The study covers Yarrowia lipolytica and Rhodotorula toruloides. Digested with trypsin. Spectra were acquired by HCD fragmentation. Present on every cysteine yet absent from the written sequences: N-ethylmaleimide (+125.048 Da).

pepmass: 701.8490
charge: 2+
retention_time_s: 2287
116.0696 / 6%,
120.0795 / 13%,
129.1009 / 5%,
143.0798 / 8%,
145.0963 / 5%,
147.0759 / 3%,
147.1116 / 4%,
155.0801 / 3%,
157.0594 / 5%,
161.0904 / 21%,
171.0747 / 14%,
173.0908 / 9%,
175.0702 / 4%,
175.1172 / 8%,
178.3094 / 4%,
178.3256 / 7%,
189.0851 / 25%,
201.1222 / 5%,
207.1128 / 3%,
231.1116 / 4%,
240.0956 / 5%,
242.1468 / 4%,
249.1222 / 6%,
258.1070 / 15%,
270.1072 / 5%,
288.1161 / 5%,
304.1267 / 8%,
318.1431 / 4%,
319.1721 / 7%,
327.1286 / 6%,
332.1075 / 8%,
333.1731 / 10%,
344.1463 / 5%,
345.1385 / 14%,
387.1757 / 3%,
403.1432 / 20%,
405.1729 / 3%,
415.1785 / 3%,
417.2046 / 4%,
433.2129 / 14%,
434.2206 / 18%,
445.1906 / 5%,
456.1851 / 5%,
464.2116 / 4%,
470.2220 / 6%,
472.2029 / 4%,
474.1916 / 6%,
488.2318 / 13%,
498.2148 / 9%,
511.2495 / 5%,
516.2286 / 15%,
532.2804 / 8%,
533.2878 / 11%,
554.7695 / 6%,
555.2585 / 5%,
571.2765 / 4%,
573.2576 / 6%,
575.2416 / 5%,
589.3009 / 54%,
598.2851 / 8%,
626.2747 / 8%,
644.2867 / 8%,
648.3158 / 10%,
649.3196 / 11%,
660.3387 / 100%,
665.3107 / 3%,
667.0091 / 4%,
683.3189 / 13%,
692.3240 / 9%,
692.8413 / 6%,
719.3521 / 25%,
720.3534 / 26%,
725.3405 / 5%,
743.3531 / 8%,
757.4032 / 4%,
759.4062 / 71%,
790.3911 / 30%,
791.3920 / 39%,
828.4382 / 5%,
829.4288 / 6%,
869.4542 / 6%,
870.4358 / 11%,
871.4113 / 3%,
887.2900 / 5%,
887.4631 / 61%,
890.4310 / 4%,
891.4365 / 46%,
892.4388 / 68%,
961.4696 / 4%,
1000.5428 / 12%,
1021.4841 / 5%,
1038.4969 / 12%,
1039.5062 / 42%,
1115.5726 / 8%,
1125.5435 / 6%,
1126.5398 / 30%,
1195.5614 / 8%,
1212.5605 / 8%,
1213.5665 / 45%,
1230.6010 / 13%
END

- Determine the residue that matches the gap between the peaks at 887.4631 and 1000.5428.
  A gap of 113.0797 fits leucine or isoleucine (L/I), residue mass 113.0841.

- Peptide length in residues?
  Peptide length = 14 residues.

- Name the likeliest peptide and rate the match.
  ATDDLQVAGVNGSR
Confidence in the match: secure
Next best: -

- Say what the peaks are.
  175.1172 y(1), 319.1721 y(3), 433.2129 y(4), 532.2804 y(5), 589.3009 y(6), 660.3387 y(7), 759.4062 y(8), 887.4631 y(9), 1000.5428 y(10), 1115.5726 y(11), 1230.6010 y(12), 173.0908 b(2), 288.1161 b(3), 403.1432 b(4), 516.2286 b(5), 644.2867 b(6), 743.3531 b(7), 871.4113 b(9), 869.4542 y(9)-H2O, 870.4358 y(9)-NH3, 1213.5665 y(12)-NH3, 155.0801 b(2)-H2O, 270.1072 b(3)-H2O, 498.2148 b(5)-H2O, 626.2747 b(6)-H2O, 725.3405 b(7)-H2O, 145.0963 a(2), 488.2318 a(5), 692.8413 prec-H2O++, 242.1468 int. LQ, 332.1075 int. TDD, 445.1906 int. TDDL, 472.2029 int. DDLQ

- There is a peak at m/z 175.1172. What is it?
  m/z 175.1172 corresponds to y(1), i.e. the last residue (R), charge 1+.

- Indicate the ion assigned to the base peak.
  Identity of m/z 660.3387: y(7) - the last 7 residues (AGVNGSR), charge 1+.

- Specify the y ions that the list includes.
  y1, y3, y4, y5, y6, y7, y8, y9, y10, y11 and y12.